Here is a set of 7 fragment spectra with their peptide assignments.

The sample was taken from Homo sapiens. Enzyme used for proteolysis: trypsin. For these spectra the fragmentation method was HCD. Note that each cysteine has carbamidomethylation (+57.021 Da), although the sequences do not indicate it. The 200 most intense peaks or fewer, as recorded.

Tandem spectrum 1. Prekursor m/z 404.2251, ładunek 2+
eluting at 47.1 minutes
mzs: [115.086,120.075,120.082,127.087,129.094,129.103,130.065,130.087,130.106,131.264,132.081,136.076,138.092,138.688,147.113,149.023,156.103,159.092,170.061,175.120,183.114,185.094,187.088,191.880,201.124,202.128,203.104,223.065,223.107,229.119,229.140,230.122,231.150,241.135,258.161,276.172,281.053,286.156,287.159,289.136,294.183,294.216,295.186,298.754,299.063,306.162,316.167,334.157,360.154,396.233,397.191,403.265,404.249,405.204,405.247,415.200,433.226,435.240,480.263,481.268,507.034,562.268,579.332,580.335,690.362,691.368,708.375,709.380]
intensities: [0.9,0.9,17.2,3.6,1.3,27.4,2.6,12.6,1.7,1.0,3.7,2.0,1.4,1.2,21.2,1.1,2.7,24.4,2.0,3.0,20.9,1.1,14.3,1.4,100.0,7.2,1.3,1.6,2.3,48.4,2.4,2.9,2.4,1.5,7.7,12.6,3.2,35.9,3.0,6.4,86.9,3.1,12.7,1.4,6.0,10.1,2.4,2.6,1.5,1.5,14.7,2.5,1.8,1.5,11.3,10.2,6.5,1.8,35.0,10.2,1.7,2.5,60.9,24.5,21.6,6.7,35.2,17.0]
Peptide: VEVWFK
Certainty: confident
Could also be: none in contention
Assigned peaks:
mz,ion
201.124,a2
294.183,y2
579.332,y4
229.119,b2
286.156,internal VW
708.375,y5
480.263,y3
129.103,y1-H2O
580.335,y4 iso1
159.092,imm(W)
690.362,y5-H2O
147.113,y1
120.082,imm(F)
709.380,y5 iso1
397.191,internal EVW-H2O
295.186,y2 iso1
130.087,y1-NH3
276.172,y2-H2O
481.268,y3 iso1
415.200,internal EVW
306.162,internal WF-CO
258.161,internal VW-CO
202.128,a2 iso1
691.368,y5-H2O iso1
433.226,internal VWF
287.159,internal VW iso1
230.122,b2 iso1
334.157,internal WF
562.268,internal EVWF
130.106,y1-H2O iso1

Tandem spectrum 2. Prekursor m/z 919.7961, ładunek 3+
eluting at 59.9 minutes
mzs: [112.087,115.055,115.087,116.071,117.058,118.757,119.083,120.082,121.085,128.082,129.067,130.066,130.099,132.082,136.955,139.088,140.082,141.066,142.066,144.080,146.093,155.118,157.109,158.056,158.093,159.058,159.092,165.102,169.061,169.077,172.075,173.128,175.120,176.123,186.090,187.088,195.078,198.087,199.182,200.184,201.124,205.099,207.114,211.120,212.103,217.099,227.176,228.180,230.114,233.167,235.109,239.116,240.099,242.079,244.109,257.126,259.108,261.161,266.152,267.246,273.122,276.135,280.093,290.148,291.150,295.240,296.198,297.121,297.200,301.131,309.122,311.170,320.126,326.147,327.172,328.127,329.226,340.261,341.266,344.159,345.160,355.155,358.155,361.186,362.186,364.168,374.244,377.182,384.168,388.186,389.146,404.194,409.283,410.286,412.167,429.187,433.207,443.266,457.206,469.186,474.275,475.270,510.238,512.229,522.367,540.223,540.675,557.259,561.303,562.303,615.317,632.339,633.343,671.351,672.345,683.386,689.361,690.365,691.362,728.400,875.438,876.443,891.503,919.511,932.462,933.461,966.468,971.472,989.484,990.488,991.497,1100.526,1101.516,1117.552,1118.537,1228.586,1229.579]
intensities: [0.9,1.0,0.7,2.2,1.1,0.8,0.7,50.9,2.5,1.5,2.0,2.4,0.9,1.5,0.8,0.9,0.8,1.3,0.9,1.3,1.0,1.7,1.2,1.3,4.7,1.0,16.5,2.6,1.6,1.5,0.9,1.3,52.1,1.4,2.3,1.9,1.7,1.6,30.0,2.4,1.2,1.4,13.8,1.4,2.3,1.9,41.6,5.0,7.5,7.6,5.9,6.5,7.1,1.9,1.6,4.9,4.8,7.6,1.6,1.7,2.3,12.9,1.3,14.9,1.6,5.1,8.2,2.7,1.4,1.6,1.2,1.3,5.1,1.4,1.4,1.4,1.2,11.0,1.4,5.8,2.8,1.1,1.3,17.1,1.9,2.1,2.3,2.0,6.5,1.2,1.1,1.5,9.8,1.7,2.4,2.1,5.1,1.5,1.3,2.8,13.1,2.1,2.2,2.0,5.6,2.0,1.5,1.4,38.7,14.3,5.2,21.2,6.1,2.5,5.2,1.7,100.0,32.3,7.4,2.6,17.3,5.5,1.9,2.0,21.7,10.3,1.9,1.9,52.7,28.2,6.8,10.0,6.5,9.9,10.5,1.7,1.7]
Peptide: [+43.0058]-LLLFGDSITQFSFQQGGWGASLADR
Certainty: probable
Could also be: none in contention
Assigned peaks:
mz,ion
689.361,y7
989.484,y10
175.120,y1
120.082,imm(F)
227.176,internal LL
561.303,y5
690.365,y7 iso1
199.182,internal LL-CO
990.488,y10 iso1
932.462,y9
632.339,y6
875.438,y8
361.186,y3
159.092,imm(W)
290.148,y2
562.303,y5 iso1
207.114,internal FS-CO
474.275,y4
276.135,internal QF
933.461,y9 iso1
1100.526,y11-NH3
1117.552,y11
233.167,internal LF-CO
261.161,internal LF
230.114,internal TQ
691.362,y7 iso2
991.497,y10 iso2
633.343,y6 iso1
235.109,internal FS
344.159,y3-NH3
876.443,y8 iso1
615.317,y6-NH3
320.126,internal FGD
433.207,internal LFGD
228.180,internal LL iso1
257.126,internal QQ
158.093,y1-NH3
345.160,y3-NH3 iso1
121.085,imm(F) iso1
671.351,y7-H2O
200.184,internal LL-CO iso1
186.090,internal QG
374.244,internal LLF
212.103,internal TQ-H2O
273.122,y2-NH3
510.238,internal QFSF
429.187,internal QGGW
377.182,internal TQF
129.067,internal GA
971.472,y10-H2O
217.099,internal FS-H2O
362.186,y3 iso1
1228.586,y12-NH3
1229.579,y12-NH3 iso1
244.109,internal GW
301.131,internal GGW
291.150,y2 iso1
404.194,internal FQQ
176.123,y1 iso1
205.099,internal FG
173.128,internal SI-CO
358.155,internal GGWG
157.109,y1-H2O
201.124,internal SI
112.087,imm(R-NH3)

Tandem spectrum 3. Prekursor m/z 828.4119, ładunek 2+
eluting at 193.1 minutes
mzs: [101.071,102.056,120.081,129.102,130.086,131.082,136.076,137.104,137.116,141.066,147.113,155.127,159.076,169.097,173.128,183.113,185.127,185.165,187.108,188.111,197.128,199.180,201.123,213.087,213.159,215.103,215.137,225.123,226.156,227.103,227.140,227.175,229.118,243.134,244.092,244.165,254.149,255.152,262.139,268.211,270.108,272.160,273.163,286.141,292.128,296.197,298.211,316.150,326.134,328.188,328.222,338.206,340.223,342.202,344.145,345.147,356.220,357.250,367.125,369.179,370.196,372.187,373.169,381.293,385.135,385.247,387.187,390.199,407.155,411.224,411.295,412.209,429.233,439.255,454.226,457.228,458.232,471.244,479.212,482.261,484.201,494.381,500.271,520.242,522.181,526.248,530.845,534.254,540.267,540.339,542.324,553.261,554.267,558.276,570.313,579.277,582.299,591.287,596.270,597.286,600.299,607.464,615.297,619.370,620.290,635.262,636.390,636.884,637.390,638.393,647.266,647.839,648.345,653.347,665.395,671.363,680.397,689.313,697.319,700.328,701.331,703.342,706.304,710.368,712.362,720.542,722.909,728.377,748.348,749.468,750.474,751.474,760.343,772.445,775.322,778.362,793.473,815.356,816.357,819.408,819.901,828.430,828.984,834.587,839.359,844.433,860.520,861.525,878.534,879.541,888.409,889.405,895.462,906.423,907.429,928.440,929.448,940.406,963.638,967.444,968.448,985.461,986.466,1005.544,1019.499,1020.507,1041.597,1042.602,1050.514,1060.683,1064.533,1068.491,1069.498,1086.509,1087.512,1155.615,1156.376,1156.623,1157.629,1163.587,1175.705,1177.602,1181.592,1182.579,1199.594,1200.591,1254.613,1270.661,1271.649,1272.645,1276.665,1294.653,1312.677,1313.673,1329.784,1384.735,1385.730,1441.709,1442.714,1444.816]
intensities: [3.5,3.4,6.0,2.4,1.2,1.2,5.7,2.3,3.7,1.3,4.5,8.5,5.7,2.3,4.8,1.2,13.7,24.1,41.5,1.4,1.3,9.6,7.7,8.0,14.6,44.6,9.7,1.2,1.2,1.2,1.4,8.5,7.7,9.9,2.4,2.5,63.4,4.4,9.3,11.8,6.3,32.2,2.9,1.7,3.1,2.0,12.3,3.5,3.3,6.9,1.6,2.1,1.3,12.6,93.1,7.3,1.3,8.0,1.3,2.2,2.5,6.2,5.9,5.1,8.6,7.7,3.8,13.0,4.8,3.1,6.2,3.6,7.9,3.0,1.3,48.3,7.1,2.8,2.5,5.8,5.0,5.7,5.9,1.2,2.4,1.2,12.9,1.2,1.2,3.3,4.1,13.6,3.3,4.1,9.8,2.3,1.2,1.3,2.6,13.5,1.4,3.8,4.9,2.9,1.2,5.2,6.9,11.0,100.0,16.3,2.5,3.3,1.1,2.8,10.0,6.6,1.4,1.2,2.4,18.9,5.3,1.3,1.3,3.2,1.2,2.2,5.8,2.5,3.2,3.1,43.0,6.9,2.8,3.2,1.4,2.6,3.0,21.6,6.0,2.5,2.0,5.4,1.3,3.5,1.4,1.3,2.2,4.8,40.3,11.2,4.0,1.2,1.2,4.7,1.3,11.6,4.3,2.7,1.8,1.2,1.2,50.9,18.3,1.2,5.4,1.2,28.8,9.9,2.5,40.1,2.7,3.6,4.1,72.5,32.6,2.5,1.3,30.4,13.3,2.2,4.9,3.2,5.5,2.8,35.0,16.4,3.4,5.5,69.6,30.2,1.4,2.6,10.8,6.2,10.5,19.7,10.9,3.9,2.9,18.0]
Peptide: DVELLTGLDFYQDK
Certainty: confident
Could also be: none in contention
Assigned peaks:
mz,ion
344.145,b3
1086.509,y9
254.149,internal LTG-H2O
985.461,y8
457.228,b4
215.103,b2
187.108,a2
1199.594,y10
1087.512,y9 iso1
272.160,internal LTG
815.356,y6
700.328,y5
986.466,y8 iso1
1200.591,y10 iso1
553.261,y4
390.199,y3
342.202,internal VEL
928.440,y7
1312.677,y11
570.313,b5
262.139,y2
429.233,a4
385.247,internal LLTG
345.147,b3 iso1
458.232,b4 iso1
671.363,b6
1313.673,y11 iso1
372.187,y3-H2O
120.081,imm(F)
816.357,y6 iso1
373.169,y3-NH3
136.076,imm(Y)
1181.592,y10-H2O
701.331,y5 iso1
407.155,internal YQD
147.113,y1
255.152,internal LTG-H2O iso1
929.448,y7 iso1
1069.498,y9-H2O iso1
1441.709,y12
387.187,internal TGLD
1068.491,y9-H2O
101.071,imm(Q)
316.150,a3
102.056,imm(E)
554.267,y4 iso1
647.839,y11-H2O++
326.134,b3-H2O
710.368,b7-H2O
273.163,internal LTG iso1
1442.714,y12 iso1
653.347,b6-H2O
819.408,parent-H2O++
728.377,b7
129.102,y1-H2O
338.206,internal ELL-H2O
286.141,internal GLD
328.222,internal LLT
600.299,y10++
188.111,a2 iso1
356.220,internal ELL
967.444,y8-H2O
712.362,y12-H2O++
130.086,y1-NH3
968.448,y8-H2O iso1
648.345,y11-H2O++ iso1

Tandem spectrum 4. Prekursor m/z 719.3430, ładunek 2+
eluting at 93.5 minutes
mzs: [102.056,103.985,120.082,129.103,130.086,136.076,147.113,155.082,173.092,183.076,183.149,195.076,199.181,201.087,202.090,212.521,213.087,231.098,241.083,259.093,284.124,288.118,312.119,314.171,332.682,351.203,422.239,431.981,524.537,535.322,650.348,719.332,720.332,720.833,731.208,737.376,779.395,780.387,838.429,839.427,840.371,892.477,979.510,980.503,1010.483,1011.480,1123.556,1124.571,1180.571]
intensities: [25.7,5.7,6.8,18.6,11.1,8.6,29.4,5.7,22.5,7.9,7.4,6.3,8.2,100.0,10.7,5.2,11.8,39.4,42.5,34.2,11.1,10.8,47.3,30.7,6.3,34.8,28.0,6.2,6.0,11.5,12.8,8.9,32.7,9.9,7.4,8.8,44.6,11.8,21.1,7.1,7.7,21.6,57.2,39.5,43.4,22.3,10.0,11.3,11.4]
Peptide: EEAQ[+0.9840]SLEDLAGFK
Certainty: probable
Could also be: EEAQSLEDLAGFK via the M+1 peak [unlikely]
A deamidated peptide is hard to tell from a heavier isotope of the unmodified one.
Assigned peaks for the leading candidate:
mz,ion
201.087,internal EA
979.510,y9
312.119,b3-H2O
779.395,y7
241.083,b2-H2O
231.098,a2
351.203,y3
259.093,b2
147.113,y1
422.239,y4
102.056,a1
173.092,internal EA-CO
892.477,y8
129.103,y1-H2O
650.348,y6
535.322,y5
130.086,y1-NH3
288.118,internal AQ[+0.9840]S
202.090,internal EA iso1
183.076,internal EA-H2O
120.082,imm(F)

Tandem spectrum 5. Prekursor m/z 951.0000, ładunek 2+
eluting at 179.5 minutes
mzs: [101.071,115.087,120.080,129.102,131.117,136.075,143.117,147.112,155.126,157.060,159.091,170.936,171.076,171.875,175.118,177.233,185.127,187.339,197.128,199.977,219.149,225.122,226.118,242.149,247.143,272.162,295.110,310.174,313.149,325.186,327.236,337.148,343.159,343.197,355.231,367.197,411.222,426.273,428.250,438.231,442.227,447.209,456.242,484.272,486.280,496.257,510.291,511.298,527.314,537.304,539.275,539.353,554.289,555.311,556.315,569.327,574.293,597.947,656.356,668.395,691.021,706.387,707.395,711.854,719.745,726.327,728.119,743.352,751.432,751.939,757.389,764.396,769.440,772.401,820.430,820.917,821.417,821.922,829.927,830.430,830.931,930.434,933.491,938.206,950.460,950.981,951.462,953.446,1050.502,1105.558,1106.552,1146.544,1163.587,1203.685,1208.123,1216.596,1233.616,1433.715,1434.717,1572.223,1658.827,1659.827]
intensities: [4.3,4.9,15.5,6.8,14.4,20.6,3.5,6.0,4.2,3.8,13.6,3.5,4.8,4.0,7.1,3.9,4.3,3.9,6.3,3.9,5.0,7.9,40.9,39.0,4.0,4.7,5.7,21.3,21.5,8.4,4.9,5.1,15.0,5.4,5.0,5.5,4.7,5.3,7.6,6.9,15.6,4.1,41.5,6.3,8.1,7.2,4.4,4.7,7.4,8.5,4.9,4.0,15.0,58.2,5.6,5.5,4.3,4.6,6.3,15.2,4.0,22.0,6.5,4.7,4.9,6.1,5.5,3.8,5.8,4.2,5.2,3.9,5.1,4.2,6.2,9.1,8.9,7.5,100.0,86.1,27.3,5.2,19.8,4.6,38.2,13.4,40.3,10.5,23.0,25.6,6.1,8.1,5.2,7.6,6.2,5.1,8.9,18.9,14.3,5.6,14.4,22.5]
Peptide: IQPQSLQGDLNPLWYK via the M+1 peak
Certainty: probable
Could also be: none in contention
Assigned peaks:
mz,ion
829.927,y14++
830.430,y14++ iso1
242.149,b2
830.931,y14++ iso2
1105.558,y9
1659.827,y14 iso1
706.387,y5
313.149,internal PQS
310.174,y2
136.075,imm(Y)
554.289,b5
343.159,internal DLN
1658.827,y14
159.091,imm(W)
820.917,y14-H2O++
1233.616,y10
821.417,y14-H2O++ iso1
325.186,internal LNP
225.122,b2-NH3
821.922,y14-H2O++ iso2
496.257,y3
129.102,y1-H2O
707.395,y5 iso1
820.430,y6
1106.552,y9 iso1
147.112,y1
1216.596,y10-NH3
101.071,imm(Q)
772.401,y13-H2O++

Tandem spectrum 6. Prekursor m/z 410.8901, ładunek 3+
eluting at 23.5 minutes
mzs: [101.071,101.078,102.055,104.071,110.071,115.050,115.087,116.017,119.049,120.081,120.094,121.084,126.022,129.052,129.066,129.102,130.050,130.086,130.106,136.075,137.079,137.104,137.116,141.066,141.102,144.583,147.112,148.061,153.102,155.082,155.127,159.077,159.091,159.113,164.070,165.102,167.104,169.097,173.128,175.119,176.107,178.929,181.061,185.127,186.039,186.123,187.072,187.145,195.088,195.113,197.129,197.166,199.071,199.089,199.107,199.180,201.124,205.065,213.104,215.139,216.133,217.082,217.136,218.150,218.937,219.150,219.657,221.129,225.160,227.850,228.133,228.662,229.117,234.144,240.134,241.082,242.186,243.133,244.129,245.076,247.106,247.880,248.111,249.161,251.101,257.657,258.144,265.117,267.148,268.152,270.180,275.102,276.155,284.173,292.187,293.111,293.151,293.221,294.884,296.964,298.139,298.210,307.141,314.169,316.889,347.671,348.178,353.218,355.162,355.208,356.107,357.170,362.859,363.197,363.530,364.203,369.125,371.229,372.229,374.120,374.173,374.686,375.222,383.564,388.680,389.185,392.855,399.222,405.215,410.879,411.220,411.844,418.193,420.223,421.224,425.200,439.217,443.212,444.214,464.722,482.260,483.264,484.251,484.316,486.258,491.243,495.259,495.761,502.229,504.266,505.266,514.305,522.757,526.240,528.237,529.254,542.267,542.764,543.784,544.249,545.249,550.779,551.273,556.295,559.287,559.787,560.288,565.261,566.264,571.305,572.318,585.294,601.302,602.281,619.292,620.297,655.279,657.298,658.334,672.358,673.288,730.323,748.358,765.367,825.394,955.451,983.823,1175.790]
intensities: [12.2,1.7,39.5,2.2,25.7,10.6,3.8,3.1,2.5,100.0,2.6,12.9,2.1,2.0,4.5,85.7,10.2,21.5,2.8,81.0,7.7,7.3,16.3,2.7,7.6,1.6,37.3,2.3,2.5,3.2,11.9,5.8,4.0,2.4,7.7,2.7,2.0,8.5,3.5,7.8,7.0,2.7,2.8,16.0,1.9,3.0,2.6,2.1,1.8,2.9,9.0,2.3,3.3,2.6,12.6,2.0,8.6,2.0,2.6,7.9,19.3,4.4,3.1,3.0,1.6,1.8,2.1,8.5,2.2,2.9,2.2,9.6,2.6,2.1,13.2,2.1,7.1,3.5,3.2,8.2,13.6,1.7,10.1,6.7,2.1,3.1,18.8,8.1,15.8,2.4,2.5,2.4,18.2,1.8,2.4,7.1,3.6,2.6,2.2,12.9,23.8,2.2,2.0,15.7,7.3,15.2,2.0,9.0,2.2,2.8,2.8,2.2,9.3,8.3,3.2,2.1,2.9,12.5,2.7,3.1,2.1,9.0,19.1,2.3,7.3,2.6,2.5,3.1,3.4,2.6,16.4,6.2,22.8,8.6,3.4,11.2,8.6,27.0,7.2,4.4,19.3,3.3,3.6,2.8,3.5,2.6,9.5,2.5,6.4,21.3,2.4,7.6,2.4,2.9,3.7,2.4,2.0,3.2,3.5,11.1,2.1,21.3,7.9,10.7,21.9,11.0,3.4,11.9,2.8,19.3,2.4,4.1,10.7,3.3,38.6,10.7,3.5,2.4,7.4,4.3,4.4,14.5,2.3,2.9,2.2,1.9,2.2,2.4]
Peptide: LKELQN[+0.9840]EVEK
Certainty: confident
Could also be: none in contention
Assigned peaks:
mz,ion
129.102,y1-H2O
102.055,imm(E)
619.292,y5
147.112,y1
559.287,y9++
130.086,y1-NH3
504.266,y4
550.779,y9-NH3++
375.222,y3
258.144,y2-H2O
276.155,y2
730.323,y6-NH3
371.229,b3
101.071,imm(Q)
559.787,y9++ iso1
620.297,y5 iso1
353.218,b3-H2O
242.186,b2
486.258,y4-H2O
405.215,parent-NH3+++
560.288,y9++ iso2
130.106,y1-H2O iso1
484.316,b4
372.229,b3 iso1
505.266,y4 iso1
225.160,b2-NH3
234.144,b4-NH3++

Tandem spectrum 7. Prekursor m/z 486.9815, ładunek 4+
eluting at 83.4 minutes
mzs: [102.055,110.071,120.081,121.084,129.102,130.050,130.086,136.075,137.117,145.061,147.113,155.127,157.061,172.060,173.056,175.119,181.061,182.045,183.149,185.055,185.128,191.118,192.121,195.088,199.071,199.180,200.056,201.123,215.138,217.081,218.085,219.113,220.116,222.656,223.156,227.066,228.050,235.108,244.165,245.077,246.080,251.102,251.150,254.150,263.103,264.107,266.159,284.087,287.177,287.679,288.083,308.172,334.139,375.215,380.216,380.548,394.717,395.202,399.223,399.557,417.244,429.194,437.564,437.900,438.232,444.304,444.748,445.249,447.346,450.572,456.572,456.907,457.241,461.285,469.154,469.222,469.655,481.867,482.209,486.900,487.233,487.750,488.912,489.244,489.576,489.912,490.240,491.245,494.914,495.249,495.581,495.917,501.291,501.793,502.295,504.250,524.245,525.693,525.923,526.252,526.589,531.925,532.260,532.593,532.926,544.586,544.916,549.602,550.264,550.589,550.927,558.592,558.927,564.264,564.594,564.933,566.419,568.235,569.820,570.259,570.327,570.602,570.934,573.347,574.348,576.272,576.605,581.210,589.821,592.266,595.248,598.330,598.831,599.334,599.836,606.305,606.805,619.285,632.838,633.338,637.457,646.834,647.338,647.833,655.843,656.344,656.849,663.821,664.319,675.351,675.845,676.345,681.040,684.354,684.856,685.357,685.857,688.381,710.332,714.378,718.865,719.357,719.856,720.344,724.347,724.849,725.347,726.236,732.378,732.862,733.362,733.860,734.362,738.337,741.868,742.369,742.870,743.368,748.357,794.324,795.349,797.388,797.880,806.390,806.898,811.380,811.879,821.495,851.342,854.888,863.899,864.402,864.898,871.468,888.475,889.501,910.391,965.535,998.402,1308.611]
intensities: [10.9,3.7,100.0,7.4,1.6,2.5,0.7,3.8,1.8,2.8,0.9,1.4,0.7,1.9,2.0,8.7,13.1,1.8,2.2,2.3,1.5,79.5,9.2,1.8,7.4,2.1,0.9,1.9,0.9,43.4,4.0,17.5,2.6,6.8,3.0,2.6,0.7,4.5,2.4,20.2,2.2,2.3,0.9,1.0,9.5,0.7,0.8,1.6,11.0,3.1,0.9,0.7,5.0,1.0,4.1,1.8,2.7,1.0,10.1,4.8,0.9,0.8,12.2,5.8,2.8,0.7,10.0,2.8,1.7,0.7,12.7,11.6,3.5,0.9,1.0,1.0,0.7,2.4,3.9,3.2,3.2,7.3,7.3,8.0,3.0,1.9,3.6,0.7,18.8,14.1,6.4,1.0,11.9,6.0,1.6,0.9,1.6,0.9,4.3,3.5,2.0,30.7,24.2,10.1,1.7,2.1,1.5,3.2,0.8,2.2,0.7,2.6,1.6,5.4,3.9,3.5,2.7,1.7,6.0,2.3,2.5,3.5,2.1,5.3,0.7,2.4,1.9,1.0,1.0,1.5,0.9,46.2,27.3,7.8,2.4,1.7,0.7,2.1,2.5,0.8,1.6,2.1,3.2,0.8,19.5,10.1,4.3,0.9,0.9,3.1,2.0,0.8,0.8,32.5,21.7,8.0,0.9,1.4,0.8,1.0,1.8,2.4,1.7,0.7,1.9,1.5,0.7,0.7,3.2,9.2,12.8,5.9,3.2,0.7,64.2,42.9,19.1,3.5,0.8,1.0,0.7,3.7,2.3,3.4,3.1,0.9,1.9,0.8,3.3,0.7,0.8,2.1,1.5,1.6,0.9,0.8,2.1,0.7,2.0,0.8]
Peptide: AFDQ[+0.9840]DGDGHITVDELRR
Certainty: probable
Could also be: none in contention
Assigned peaks:
mz,ion
120.081,imm(F)
191.118,a2
741.868,y13++
598.330,y10++
217.081,internal DQ[+0.9840]-CO
742.369,y13++ iso1
684.354,y12++
598.831,y10++ iso1
684.856,y12++ iso1
245.077,internal DQ[+0.9840]
655.843,y11++
742.870,y13++ iso2
494.914,y13+++
219.113,b2
495.249,y13+++ iso1
733.362,y13-NH3++
456.572,y12+++
437.564,y11+++
501.291,y8++
456.907,y12+++ iso1
287.177,y4++
102.055,imm(E)
399.223,y10+++
656.344,y11++ iso1
444.748,y7++
263.103,internal FD
192.121,a2 iso1
732.862,y13-H2O++
175.119,y1
685.357,y12++ iso2
599.334,y10++ iso2
121.084,imm(F) iso1
222.656,y3++
495.581,y13+++ iso2
569.820,y9++
501.793,y8++ iso1
733.860,y13-NH3++ iso1
437.900,y11+++ iso1
573.347,y4
334.139,b3
399.557,y10+++ iso1
235.108,internal FD-CO
656.849,y11++ iso2
380.216,y9+++
218.085,internal DQ[+0.9840]-CO iso1
110.071,imm(H)
797.388,y14-H2O++
457.241,y12+++ iso2
743.368,y13++ iso3
806.390,y14++
647.338,y11-H2O++ iso1
734.362,y13-NH3++ iso2
287.679,y4++ iso1
806.898,y14++ iso1
675.351,y12-H2O++
223.156,internal HI-CO
145.061,internal DG-CO
438.232,y11+++ iso2
445.249,y7++ iso1
220.116,b2 iso1
570.327,y9++ iso1
599.836,y10++ iso3
576.272,y15+++
797.880,y14-NH3++
246.080,internal DQ[+0.9840] iso1
646.834,y11-H2O++
173.056,internal DG
201.123,internal TV
576.605,y15+++ iso1
195.088,internal GH
380.548,y9+++ iso1
502.295,y8++ iso2
871.468,y7-NH3
495.917,y13+++ iso3
469.222,y16++++
589.821,y10-NH3++
251.150,internal HI
685.857,y12++ iso3
288.083,internal DGD
215.138,internal IT
863.899,y15++
264.107,internal FD iso1
444.304,y3
308.172,internal GHI
574.348,y4 iso1